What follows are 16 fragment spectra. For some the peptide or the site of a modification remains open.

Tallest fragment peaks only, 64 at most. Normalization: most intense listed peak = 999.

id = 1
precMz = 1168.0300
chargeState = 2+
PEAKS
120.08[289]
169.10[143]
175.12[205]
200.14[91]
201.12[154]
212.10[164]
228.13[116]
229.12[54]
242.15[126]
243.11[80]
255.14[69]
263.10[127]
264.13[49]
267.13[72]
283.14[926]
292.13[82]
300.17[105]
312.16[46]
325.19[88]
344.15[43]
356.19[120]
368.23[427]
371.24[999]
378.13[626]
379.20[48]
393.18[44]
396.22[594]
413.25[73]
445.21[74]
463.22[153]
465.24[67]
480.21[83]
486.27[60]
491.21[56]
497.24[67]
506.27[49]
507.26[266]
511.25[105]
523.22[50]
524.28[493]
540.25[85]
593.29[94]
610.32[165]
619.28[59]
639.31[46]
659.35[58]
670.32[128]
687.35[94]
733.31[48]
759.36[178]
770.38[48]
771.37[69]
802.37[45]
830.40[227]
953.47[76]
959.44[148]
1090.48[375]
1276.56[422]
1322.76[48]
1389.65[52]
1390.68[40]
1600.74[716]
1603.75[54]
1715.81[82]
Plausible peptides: {"FDDIQNPNLWMEAGSEDPVR at M+2": "99%"}
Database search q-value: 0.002
From protein: Metallo-beta-lactamase domain-containing protein 1 (LOC126911530, A0A2H1VVJ5)
Stretches of unproven order: F1-D2, Q5-N6, P7-N8, G14-E16, P18-V19
Ion assignments:
mz,ion
120.08,immonium F
175.12,y1
200.14,int NL-CO
201.12,int DI-CO
212.10,int NP
228.13,int NL
229.12,int DI
242.15,int IQ
243.11,int QN
263.10,b2
300.17,int LW
312.16,int DPV
325.19,int PNL
344.15,int DDI
356.19,int IQN
371.24,y3
378.13,b3
463.22,a4
486.27,y4
491.21,b4
733.31,b6
759.36,y7
830.40,y8
959.44,y9
1090.48,y10
1276.56,y11
1389.65,y12
1600.74,y14

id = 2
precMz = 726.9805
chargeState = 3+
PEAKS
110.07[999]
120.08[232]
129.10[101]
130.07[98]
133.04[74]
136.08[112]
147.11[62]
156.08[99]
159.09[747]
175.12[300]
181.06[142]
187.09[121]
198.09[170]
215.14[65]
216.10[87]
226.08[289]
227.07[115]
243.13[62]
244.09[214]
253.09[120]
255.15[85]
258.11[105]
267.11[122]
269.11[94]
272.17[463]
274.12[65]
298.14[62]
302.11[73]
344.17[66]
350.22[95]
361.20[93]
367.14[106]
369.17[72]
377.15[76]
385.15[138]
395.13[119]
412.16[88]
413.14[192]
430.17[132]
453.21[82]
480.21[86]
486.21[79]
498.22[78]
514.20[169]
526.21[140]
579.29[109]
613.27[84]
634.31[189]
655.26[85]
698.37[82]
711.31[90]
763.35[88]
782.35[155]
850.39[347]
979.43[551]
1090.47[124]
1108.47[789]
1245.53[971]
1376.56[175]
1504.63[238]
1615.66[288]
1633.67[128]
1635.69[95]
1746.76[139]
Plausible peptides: {"QDWIEGAMHEESEC(+57.02)LWR at M+3": "99%"}
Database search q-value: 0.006
From protein: SFRICE_003915 (SFRICE_003915, A0A2H1V5Y6)
Stretches of unproven order: Q1-D2, G6-A7, C14-L15
Ion assignments:
mz,ion
110.07,immonium H
133.04,immonium C(cam)
159.09,immonium W
175.12,y1
215.14,int IE-CO
216.10,a2
226.08,b2-H2O
227.07,b2-NH3
243.13,int IE
244.09,b2
258.11,int EGA
267.11,int HE
269.11,int MH
274.12,int C(+57.02)L
302.11,int DW
344.17,y2-NH3
361.20,y2
412.16,b3-H2O
413.14,b3-NH3
430.17,b3
634.31,y4
711.31,b6-H2O
763.35,y5
782.35,b7-H2O
850.39,y6
979.43,y7
1090.47,y8-H2O
1108.47,y8
1245.53,y9
1376.56,y10
1504.63,y12
1615.66,y13-H2O
1633.67,y13
1746.76,y14

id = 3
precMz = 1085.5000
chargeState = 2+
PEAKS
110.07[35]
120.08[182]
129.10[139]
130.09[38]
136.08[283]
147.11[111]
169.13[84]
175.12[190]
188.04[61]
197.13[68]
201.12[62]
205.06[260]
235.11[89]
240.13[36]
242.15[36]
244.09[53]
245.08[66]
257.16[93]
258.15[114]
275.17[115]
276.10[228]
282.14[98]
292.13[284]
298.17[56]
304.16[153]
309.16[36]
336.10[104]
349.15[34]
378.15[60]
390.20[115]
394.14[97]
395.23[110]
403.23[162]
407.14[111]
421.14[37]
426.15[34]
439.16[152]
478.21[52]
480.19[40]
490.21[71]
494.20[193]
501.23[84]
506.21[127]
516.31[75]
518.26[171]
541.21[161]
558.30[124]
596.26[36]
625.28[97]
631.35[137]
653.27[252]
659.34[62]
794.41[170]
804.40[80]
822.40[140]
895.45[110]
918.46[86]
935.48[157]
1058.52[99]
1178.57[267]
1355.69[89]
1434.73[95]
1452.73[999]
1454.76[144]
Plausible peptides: {"YAGM(+15.99)MFPPSLYTYIQDQK at M+1": "85%"}
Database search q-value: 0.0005
From protein: Guanine nucleotide-binding protein-like 1 (LOC118281227, A0A9R0F285)
Stretches of unproven order: Y1-A2, M5-F6, P8-L10
Ion assignments:
mz,ion
120.08,immonium F
129.10,y1-H2O
130.09,y1-NH3
136.08,immonium Y
147.11,y1
201.12,int SL
205.06,int GM(+15.99)
235.11,b2
242.15,int IQ
244.09,int QD
257.16,y2-H2O
258.15,y2-NH3
275.17,y2
276.10,int AGM(+15.99)
282.14,int PPS
292.13,b3
298.17,int PSL
336.10,int GM(+15.99)M
390.20,y3
395.23,int PPSL
407.14,int AGM(+15.99)M
426.15,int M(+15.99)MF
439.16,b4
501.23,y4-NH3
506.21,b5-CH4SO
518.26,y4
558.30,int PPSLY
631.35,y5
653.27,b6-CH4SO
659.34,int PPSLYT
794.41,y6
895.45,y7
1058.52,y8
1355.69,y11
1434.73,y12-H2O
1452.73,y12

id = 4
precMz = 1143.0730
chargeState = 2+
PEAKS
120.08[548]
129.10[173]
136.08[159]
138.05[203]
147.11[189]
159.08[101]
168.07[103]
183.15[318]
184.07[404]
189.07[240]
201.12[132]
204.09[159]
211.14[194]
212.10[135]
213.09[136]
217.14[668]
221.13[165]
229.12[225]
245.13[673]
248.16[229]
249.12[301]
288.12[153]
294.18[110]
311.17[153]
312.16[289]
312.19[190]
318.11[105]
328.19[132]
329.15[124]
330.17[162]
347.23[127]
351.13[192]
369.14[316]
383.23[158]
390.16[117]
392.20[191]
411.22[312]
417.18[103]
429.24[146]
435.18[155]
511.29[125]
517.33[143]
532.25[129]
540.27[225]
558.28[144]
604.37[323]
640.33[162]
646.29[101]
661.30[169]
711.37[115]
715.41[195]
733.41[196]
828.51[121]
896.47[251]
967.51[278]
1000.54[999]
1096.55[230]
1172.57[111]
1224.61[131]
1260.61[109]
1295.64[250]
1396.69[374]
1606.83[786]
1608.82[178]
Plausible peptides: {"MLFTGEPITAQEAYESGLVTK": "99%"}
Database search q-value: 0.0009
Cleavage: one end was not made by the enzyme
Stretches of unproven order: M1-L2, T4-E6, P7-I8, G17-L18
Ion assignments:
mz,ion
120.08,immonium F
129.10,y1-H2O
136.08,immonium Y
147.11,y1
159.08,int TG
183.15,int PI-CO
201.12,int VT
211.14,int PI
217.14,a2
221.13,int FT-CO
245.13,b2
248.16,y2
249.12,int FT
288.12,int TGE
294.18,int PIT-H2O
312.19,int PIT
347.23,y3
383.23,int PITA
392.20,b3
435.18,int FTGE
511.29,int PITAQ
517.33,y5
540.27,y10-NH3++
604.37,y6
640.33,int PITAQE
661.30,b6-H2O
715.41,y7-H2O
733.41,y7
896.47,y8
967.51,y9
1096.55,y10
1172.57,b11-NH3
1224.61,y11
1295.64,y12
1396.69,y13
1606.83,y15

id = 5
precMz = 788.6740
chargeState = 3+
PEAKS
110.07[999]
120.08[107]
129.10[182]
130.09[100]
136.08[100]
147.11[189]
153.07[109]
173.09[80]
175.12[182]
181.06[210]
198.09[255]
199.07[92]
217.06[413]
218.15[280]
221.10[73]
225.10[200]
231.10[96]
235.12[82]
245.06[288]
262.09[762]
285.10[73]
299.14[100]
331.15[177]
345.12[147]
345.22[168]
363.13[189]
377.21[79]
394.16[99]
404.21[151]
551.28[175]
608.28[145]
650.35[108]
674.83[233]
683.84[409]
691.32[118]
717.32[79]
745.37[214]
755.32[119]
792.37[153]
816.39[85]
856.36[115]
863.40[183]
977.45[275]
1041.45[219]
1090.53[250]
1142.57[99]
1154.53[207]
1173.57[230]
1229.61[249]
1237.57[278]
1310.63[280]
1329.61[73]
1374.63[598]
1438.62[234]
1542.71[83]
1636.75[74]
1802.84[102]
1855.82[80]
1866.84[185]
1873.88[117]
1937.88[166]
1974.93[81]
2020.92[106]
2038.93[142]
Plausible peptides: {"MNTATEYVHM(+31.99)LNATM(+15.99)C(+57.02)ATTR": "25%", "M(+15.99)NTATEYVHMLNATM(+31.99)C(+57.02)ATTR": "10%", "M(+15.99)NTATEYVHM(+31.99)LNATMC(+57.02)ATTR": "5%"}
These differ only in where the modification sits.
Ion assignments, taking the likeliest candidate:
mz,ion
110.07,immonium H
136.08,immonium Y
175.12,y1
377.21,y3
608.28,y5
691.32,y6-CH4SO
755.32,y6
792.37,y7-CH4SO
856.36,y7
863.40,y8-CH4SO
977.45,y9-CH4SO
1041.45,y9
1090.53,y10-CH4SO
1154.53,y10

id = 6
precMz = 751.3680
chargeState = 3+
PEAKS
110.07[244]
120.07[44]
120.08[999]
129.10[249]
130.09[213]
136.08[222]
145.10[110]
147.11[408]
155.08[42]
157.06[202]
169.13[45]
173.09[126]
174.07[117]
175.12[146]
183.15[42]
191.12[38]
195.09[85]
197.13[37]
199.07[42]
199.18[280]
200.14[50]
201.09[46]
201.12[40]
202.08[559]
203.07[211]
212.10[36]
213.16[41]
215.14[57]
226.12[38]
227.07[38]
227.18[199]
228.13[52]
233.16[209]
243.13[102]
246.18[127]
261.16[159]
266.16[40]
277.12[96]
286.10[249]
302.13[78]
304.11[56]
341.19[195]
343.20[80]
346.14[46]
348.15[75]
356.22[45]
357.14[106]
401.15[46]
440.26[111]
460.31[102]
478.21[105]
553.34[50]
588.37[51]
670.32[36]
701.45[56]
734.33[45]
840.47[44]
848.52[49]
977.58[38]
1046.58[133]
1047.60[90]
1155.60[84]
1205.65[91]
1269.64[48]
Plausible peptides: {"SDTAEFLFAGGPAM(+15.99)TWLVGHK at M+1": "90%"}
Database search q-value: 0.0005
Stretches of unproven order: S1-D2, A4-A9, P12-M14, T15-W16, G19-H20
Ion assignments:
mz,ion
110.07,immonium H
120.08,immonium F
129.10,y1-H2O
130.09,y1-NH3
147.11,y1
203.07,b2
212.10,int GGP
226.12,int GPA
266.16,y2-H2O
286.10,b3-H2O
302.13,int TAE
304.11,b3
341.19,y3
348.15,int AEF
357.14,b4-H2O
440.26,y4
553.34,y5
840.47,y7
1155.60,y10
1205.65,y12-CH4SO
1269.64,y12

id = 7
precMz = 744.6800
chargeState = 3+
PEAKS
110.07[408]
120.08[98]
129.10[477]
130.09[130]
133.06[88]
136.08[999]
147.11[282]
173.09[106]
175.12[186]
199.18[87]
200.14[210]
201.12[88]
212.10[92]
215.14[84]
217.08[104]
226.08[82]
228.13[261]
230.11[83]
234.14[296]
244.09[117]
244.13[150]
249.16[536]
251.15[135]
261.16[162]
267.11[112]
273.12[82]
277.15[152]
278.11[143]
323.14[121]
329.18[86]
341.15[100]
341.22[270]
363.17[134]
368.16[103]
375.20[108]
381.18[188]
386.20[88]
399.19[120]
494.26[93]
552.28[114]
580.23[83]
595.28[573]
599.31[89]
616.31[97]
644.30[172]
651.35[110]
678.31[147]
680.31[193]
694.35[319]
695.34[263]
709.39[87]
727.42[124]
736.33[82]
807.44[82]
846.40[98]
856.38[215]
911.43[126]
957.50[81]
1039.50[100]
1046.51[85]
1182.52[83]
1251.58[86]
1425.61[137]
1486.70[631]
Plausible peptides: {"YLTEHPDPNN(+0.98)ENIVGYNNK": "45%", "YLTEHPDPN(+0.98)NENIVGYNNK": "35%", "YLTEHPDPNNEN(+0.98)IVGYNNK": "15%"}
These differ only in where the modification sits.
Ion assignments, taking the likeliest candidate:
mz,ion
110.07,immonium H
129.10,y1-H2O
130.09,y1-NH3
136.08,immonium Y
147.11,y1
200.14,int NI-CO
212.10,int PN
215.14,int LT
226.08,int EN-H2O
228.13,int NI
244.09,int EN
244.13,y2-NH3
249.16,a2
261.16,y2
267.11,int EH
277.15,b2
278.11,int YN
368.16,int TEH
375.20,y3
595.28,y5
616.31,a5
644.30,b5
680.31,y12-NH3++
694.35,y6
807.44,y7
856.38,b7

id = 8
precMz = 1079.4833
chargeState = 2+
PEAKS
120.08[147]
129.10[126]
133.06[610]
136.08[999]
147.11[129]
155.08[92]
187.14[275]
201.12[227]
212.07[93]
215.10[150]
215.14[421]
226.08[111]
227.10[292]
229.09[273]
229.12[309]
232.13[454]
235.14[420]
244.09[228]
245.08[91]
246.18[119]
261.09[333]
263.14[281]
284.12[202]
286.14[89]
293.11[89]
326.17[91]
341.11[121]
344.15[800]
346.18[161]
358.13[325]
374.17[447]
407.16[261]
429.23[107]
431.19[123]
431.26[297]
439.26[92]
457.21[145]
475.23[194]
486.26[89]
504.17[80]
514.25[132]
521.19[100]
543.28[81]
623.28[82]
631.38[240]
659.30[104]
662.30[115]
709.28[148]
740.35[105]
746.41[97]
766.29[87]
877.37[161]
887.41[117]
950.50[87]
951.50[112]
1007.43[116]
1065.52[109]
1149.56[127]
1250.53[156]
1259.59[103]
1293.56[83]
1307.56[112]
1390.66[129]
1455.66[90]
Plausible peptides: {"VEDLGPEFGYDALNNEYVN": "90%"}
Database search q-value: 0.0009
Cleavage: one end was not made by the enzyme
Stretches of unproven order: V1-E2, L4-G5, P6-E7, G9-A12, L13-Y17
Ion assignments:
mz,ion
120.08,immonium F
133.06,y1
136.08,immonium Y
201.12,a2
215.10,y2-NH3
229.12,b2
232.13,y2
284.12,int GPE
286.14,int DLG
344.15,b3
358.13,int NNE
374.17,int PEF
407.16,int NEY
431.19,int GPEF
486.26,a5
514.25,b5
709.28,int PEFGYD
740.35,b7
887.41,b8
1293.56,b12

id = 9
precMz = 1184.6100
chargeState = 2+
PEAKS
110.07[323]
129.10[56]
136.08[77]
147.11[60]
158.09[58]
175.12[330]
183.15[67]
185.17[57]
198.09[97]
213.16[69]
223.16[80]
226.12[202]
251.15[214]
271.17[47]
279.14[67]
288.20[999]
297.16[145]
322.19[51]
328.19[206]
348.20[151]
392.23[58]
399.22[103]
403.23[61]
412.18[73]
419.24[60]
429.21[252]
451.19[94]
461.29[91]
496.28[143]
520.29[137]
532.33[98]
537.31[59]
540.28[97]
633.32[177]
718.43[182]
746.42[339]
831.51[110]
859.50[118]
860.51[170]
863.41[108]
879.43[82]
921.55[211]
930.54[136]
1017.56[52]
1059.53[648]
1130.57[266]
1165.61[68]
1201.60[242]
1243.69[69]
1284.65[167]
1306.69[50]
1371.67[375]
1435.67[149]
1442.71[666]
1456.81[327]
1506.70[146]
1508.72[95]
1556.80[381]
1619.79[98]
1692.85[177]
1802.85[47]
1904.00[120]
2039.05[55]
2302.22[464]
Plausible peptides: {"VLDAPIHLASM(+15.99)AAPVTETEDLR at M+3": "99%"}
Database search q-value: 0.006
Stretches of unproven order: V1-L2, I6-H7, P14-V15, T16-E17, T18-E19
Ion assignments:
mz,ion
110.07,immonium H
158.09,y1-NH3
175.12,y1
185.17,a2
213.16,b2
223.16,int IH-CO
251.15,int IH
271.17,y2-NH3
288.20,y2
322.19,int HLA
328.19,b3
348.20,int PIH
399.22,b4
403.23,y3
419.24,int APIH
461.29,int PIHL
496.28,b5
633.32,y5
718.43,a7
746.42,b7
831.51,a8
859.50,b8
860.51,b8 isotope
863.41,y7
930.54,b9
1017.56,b10
1059.53,y9
1130.57,y10
1201.60,y11
1284.65,y12-CH4SO
1306.69,b13
1371.67,y13-CH4SO
1435.67,y13
1442.71,y14-CH4SO
1506.70,y14
1619.79,y15
1692.85,y16-CH4SO

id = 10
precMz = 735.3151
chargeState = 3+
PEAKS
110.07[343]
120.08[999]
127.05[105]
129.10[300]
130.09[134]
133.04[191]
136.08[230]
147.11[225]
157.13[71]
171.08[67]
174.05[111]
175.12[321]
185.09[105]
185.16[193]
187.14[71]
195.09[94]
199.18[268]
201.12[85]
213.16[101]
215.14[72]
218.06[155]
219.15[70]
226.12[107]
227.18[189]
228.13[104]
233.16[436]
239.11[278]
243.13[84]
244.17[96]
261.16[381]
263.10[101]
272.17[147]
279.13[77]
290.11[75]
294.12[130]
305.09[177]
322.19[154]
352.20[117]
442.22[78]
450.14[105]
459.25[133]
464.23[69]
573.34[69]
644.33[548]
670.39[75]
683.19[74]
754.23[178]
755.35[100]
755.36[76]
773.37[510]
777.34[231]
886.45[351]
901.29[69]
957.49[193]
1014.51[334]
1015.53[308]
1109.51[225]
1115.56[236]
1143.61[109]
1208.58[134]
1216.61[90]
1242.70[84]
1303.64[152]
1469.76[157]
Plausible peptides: {"C(+57.02)GSC(+57.02)W(+31.99)AFSTTGALEGQHFR": "90%"}
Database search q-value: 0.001
Stretches of unproven order: C1-G2, C4-W5, G15-Q16
Ion assignments:
mz,ion
110.07,immonium H
120.08,immonium F
133.04,a1
175.12,y1
215.14,int LE-CO
218.06,b2
243.13,int LE
290.11,int W(+31.99)A
305.09,b3
322.19,y2
442.22,y3-NH3
450.14,int C(+57.02)W(+31.99)A
459.25,y3
644.33,y5
683.19,b5
754.23,b6
755.36,y6-H2O
773.37,y6
886.45,y7
901.29,b7
957.49,y8
1014.51,y9
1115.56,y10
1216.61,y11
1303.64,y12

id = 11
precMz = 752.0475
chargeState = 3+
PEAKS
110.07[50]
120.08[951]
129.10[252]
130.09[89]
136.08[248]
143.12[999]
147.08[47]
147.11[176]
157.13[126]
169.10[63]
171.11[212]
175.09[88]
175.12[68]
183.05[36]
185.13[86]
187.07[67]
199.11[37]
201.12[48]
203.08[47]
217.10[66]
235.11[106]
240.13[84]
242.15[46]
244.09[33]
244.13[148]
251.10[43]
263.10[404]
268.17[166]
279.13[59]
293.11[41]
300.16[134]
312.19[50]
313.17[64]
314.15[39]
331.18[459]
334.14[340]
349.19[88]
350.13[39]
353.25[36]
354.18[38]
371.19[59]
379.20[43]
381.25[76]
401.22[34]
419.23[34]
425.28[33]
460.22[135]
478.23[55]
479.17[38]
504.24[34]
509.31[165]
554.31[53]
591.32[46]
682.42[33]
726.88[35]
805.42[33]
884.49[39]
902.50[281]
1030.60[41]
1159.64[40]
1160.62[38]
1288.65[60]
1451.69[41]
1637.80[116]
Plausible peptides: {"GIFDAIADYEEKPTLIEW(+15.99)K": "90%"}
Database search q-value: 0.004
Stretches of unproven order: G1-I2, F3-I6, A7-E10, P13-L15
Ion assignments:
mz,ion
120.08,immonium F
129.10,y1-H2O
130.09,y1-NH3
136.08,immonium Y
143.12,a2
147.11,y1
157.13,int AI-CO
171.11,b2
185.13,int AI
187.07,int DA
199.11,int PT
235.11,int FD-CO
263.10,int FD
293.11,int YE
300.16,int DAI
312.19,int PTL
331.18,y2-H2O
334.14,int FDA
349.19,y2
350.13,int ADY
371.19,int DAIA
425.28,int PTLI
460.22,y3-H2O
478.23,y3
479.17,int ADYE
591.32,y4
884.49,y7-H2O
902.50,y7
1030.60,y8
1159.64,y9
1637.80,y13

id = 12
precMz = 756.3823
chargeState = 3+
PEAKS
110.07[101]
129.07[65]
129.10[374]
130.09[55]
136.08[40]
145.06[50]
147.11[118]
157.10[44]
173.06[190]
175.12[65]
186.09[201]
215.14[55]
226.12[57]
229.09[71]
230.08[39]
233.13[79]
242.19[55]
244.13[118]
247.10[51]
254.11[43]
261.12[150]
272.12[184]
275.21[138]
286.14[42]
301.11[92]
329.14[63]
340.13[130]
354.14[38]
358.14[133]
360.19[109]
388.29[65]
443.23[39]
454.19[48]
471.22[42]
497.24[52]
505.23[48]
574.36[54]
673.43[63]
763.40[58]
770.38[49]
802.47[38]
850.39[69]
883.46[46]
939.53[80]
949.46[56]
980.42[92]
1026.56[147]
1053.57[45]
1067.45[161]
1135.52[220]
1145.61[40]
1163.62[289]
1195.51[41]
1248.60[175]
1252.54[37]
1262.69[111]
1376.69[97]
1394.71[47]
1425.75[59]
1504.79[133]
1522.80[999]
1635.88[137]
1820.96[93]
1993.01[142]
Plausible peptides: {"DGVGDGQIPYVHSHEVGEIKK at M+3": "98%"}
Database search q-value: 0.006
From protein: Piwi-like protein Siwi (LOC118265711, A0A2H1VJ96)
Stretches of unproven order: D1-G2, G6-Q7, G17-E18
Ion assignments:
mz,ion
110.07,immonium H
129.10,y1-H2O
130.09,y1-NH3
136.08,immonium Y
145.06,a2
147.11,y1
157.10,int GV
173.06,b2
186.09,int GQ
230.08,int GDG
233.13,int PY-CO
242.19,int IK
244.13,a3
254.11,b3-H2O
261.12,int PY
272.12,b3
275.21,y2
286.14,int EVG
301.11,int DGQ
329.14,b4
354.14,int SHE
358.14,int GDGQ
360.19,int PYV
388.29,y3
574.36,y5
673.43,y6
802.47,y7
939.53,y8
1026.56,y9
1145.61,y10-H2O
1163.62,y10
1262.69,y11
1425.75,y12
1504.79,y13-H2O
1522.80,y13
1635.88,y14
1820.96,y16
1993.01,y18

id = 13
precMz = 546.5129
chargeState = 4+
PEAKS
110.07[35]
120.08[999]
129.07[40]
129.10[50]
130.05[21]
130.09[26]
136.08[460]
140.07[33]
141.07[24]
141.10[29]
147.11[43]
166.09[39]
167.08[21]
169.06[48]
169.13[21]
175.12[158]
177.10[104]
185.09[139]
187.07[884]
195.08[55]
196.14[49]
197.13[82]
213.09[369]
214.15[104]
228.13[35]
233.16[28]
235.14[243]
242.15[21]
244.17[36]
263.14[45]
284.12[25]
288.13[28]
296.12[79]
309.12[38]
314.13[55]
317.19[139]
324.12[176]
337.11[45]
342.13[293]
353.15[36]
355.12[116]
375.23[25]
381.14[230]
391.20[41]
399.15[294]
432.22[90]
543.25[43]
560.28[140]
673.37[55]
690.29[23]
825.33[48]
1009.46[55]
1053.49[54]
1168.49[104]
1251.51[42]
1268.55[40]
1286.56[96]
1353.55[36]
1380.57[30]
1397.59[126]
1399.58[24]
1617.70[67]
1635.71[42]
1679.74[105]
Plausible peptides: {"YVQLPADEVDTQLLQDAAR and a calcium ion in place of two protons (+37.947 Da), position not fixed by the fragments": "90%"}
Ion assignments:
mz,ion
136.08,immonium Y
175.12,y1
235.14,a2
263.14,b2
284.12,int PAD
317.19,y3
391.20,b3
432.22,y4
543.25,y5-NH3
560.28,y5
673.37,y6
1168.49,b10
1251.51,b11-H2O
1380.57,b12-NH3
1397.59,b12
1679.74,y15

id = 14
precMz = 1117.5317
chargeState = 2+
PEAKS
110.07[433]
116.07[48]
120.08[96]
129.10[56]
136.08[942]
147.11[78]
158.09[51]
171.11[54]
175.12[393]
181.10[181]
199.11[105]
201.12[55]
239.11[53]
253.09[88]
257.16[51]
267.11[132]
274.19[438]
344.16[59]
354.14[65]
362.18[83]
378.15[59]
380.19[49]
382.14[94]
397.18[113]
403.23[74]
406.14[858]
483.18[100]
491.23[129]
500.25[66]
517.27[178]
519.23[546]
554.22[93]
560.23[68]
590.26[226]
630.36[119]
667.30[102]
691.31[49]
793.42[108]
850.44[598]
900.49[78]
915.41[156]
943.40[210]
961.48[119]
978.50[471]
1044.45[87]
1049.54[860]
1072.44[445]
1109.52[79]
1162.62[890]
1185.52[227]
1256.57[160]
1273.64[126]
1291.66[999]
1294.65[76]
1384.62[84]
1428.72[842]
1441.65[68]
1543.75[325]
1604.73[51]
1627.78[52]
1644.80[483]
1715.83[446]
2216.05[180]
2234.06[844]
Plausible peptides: {"C(+39.99)VYLATDHELAQGYINEVR": "70%"}
Ion assignments:
mz,ion
110.07,immonium H
136.08,immonium Y
158.09,y1-NH3
175.12,y1
239.11,int HE-CO
253.09,int DH
257.16,y2-NH3
267.11,int HE
274.19,y2
354.14,int TDH
378.15,a3
380.19,int HEL
382.14,int DHE
403.23,y3
406.14,b3
483.18,int TDHE
491.23,a4
500.25,y4-NH3
517.27,y4
519.23,b4
590.26,b5
630.36,y5
691.31,b6
793.42,y6
850.44,y7
915.41,a8
943.40,b8
961.48,y8-NH3
978.50,y8
1049.54,y9
1072.44,b9
1162.62,y10
1185.52,b10
1256.57,b11
1291.66,y11
1384.62,b12
1428.72,y12
1441.65,b13
1543.75,y13
1627.78,y14-NH3
1644.80,y14
1715.83,y15
2234.06,parent

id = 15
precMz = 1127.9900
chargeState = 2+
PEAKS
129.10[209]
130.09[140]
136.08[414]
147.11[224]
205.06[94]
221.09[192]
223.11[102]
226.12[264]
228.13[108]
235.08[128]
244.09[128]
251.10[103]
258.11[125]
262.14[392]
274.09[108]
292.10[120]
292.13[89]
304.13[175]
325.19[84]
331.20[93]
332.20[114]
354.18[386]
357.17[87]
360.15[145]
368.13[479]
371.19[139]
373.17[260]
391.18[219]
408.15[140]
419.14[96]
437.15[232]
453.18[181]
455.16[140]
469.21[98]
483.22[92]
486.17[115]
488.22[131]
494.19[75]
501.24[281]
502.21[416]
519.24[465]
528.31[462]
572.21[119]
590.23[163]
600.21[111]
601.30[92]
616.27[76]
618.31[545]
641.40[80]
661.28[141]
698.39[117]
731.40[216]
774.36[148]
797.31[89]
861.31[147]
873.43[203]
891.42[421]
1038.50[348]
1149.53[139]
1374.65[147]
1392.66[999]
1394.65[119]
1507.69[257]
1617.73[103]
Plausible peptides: {"YGM(+15.99)SYQDPQQFC(+57.02)IVQEDK at M+3": "75%", "YGM(+15.99)SYQDPQ(+0.98)QFC(+57.02)IVQEDK at M+2": "15%", "YGM(+15.99)SYQDPQQ(+0.98)FC(+57.02)IVQEDK at M+2": "5%"}
A deamidated peptide is hard to tell from a heavier isotope of the unmodified one.
Ion assignments, taking the likeliest candidate:
mz,ion
129.10,y1-H2O
130.09,y1-NH3
136.08,immonium Y
147.11,y1
205.06,int GM(+15.99)
221.09,b2
223.11,int SY-CO
226.12,int PQ
228.13,int VQ
235.08,int M(+15.99)S
244.09,int QD
251.10,int SY
258.11,int QE
262.14,y2
274.09,int GM(+15.99)S-H2O
292.10,int GM(+15.99)S
292.13,int YQ
304.13,b3-CH4SO
354.18,int PQQ
357.17,int VQE
368.13,b3
373.17,y3-H2O
391.18,y3
437.15,b4-H2O
455.16,b4
469.21,int QDPQ
494.19,int SYQD
501.24,y4-H2O
502.21,y4-NH3
519.24,y4
600.21,b5-H2O
618.31,y5
661.28,int PQQFC(+57.02)
731.40,y6
774.36,int PQQFC(+57.02)I
797.31,b7-CH4SO
861.31,b7
891.42,y7
1038.50,y8
1149.53,y9-NH3
1374.65,y11-NH3
1617.73,y13-NH3

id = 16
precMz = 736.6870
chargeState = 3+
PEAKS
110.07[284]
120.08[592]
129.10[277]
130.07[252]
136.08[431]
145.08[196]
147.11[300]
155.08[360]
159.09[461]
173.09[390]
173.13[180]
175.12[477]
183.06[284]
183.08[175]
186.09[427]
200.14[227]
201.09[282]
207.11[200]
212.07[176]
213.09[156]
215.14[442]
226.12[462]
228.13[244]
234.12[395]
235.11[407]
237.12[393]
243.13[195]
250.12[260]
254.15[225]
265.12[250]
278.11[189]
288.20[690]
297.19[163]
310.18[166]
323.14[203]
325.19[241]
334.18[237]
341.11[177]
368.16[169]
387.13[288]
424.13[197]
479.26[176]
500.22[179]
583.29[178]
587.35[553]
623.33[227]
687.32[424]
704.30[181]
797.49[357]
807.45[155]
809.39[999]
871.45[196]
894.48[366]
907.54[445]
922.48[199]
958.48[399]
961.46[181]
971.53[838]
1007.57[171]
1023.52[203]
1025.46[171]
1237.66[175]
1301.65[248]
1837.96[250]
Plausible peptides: {"EAANINYETELSALHEM(+15.99)VR at M+2": "85%"}
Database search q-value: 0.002
Stretches of unproven order: E1-A2, A3-E8, T9-L11, A13-L14, H15-V18
Ion assignments:
mz,ion
110.07,immonium H
136.08,immonium Y
173.09,a2
175.12,y1
183.08,b2-H2O
201.09,b2
368.16,b4-H2O
623.33,y5-CH4SO
687.32,y5
807.45,y7-CH4SO
871.45,y7
894.48,y8-CH4SO
958.48,y8
1007.57,y9-CH4SO
1237.66,y11-CH4SO
1301.65,y11

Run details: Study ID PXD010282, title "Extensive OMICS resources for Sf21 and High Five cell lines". The study covers Spodoptera frugiperda and Trichoplusia ni. Cleaved with trypsin. Fragment m/z values are singly charged equivalents where a charge could be assigned, and as recorded otherwise.